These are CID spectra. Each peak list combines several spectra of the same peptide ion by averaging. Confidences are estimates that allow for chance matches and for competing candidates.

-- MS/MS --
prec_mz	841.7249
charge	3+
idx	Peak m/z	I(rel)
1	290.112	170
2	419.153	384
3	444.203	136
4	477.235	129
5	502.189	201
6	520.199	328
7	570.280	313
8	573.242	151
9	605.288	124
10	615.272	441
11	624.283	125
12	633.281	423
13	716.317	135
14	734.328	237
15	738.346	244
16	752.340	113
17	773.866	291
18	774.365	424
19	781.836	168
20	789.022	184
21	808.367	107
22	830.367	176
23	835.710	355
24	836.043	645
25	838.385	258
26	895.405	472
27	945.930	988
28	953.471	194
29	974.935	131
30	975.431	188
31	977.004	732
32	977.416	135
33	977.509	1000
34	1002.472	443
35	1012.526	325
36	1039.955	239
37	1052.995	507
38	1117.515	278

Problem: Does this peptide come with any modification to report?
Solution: Negative.

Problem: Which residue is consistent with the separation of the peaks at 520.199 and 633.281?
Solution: Gap 113.082: leucine or isoleucine (L/I), residue mass 113.084.

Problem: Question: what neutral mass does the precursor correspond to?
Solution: Take the m/z, subtract 1.00728, multiply what remains by 3, and you get 2522.153 Da.

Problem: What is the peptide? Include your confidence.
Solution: TGMETLTNEAGEVTSHLQGMFNR (very high)

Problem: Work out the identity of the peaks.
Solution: 290.112 is b3, 419.153 is b4, 502.189 is b5-H2O, 520.199 is b5, 605.288 is a6, 615.272 is b6-H2O, 624.283 is y5, 633.281 is b6, 716.317 is b7-H2O, 734.328 is b7, 738.346 is y13++, 752.340 is y6, 773.866 is y14++, 774.365 is y14++ 13C, 789.022 is y21+++, 830.367 is b8-H2O, 835.710 is p-H2O+++, 836.043 is p-NH3+++, 838.385 is y15++, 895.405 is y16++, 945.930 is y17++, 977.416 is b9, 1002.472 is y8, 1052.995 is y19++, 1117.515 is y20++